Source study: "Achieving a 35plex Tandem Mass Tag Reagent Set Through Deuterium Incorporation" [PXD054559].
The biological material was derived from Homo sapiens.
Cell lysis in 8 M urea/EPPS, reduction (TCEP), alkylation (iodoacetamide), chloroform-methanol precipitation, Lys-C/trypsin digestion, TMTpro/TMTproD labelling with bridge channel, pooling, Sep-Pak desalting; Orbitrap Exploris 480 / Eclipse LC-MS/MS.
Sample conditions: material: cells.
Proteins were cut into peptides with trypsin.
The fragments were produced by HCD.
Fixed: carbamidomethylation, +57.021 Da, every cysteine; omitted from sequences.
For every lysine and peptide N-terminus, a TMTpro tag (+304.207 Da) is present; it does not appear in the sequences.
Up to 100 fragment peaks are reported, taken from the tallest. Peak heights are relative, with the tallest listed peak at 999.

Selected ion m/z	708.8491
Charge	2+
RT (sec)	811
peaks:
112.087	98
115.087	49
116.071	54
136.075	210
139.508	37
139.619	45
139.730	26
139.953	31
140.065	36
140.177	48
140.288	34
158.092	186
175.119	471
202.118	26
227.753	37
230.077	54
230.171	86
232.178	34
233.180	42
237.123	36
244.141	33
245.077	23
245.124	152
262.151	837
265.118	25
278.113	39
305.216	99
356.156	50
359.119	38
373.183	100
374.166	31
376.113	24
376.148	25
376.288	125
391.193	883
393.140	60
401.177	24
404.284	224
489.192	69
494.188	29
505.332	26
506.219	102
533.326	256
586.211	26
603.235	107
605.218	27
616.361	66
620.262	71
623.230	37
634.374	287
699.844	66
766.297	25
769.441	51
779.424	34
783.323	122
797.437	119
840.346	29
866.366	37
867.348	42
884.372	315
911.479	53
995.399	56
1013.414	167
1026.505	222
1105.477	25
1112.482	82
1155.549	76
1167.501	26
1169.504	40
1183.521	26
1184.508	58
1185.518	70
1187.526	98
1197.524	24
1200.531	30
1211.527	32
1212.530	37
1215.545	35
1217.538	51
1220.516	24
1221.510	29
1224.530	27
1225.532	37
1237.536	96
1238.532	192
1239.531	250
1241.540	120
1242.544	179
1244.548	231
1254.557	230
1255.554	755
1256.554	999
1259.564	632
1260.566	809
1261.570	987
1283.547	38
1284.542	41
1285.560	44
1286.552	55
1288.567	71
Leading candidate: VETYNDESR (confidence 0.99)
Mods: only the fixed ones
Matched intensity: 46%
Bonds covered: 8 of 8
Organism: Homo sapiens
Peak identities: 112.087 is imm. R-NH3, 136.075 is imm. Y, 158.092 is y1-NH3, 175.119 is y1, 230.077 is int(ND), 237.123 is int(TY-CO), 244.141 is y2-H2O, 245.077 is int(DE), 245.124 is y2-NH3, 262.151 is y2, 265.118 is int(TY), 278.113 is int(YN), 305.216 is whole tag, 359.119 is int(NDE), 373.183 is y3-H2O, 374.166 is y3-NH3, 376.288 is a1, 391.193 is y3, 393.140 is int(YND), 404.284 is b1, 489.192 is y4-NH3, 494.188 is int(TYND), 505.332 is a2, 506.219 is y4, 533.326 is b2, 603.235 is y5-NH3, 616.361 is b3-H2O, 620.262 is y5, 634.374 is b3, 699.844 is parent-H2O++, 766.297 is y6-NH3, 769.441 is a4, 779.424 is b4-H2O, 783.323 is y6, 797.437 is b4, 866.366 is y7-H2O, 867.348 is y7-NH3, 884.372 is y7, 911.479 is b5, 995.399 is y8-H2O, 1013.414 is y8, 1026.505 is b6, 1155.549 is b7